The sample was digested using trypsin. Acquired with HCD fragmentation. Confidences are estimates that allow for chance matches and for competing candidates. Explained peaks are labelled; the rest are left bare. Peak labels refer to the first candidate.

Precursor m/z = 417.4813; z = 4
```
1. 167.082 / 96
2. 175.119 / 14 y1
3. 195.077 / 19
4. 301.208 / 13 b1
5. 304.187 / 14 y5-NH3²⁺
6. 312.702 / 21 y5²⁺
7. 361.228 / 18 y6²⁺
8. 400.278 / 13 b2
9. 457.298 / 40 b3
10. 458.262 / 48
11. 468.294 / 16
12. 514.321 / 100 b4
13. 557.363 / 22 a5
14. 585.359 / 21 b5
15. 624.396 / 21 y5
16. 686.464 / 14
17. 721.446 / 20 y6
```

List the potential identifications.
[+229.1629]-AVGGAPS[+79.9663]PPPPVRR 99%

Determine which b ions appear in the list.
b1, b2, b3, b4 and b5.

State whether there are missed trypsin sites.
Missed after R13; count 1.

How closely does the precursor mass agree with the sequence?
m/z (calc) = 417.4802; error = +2.5 ppm.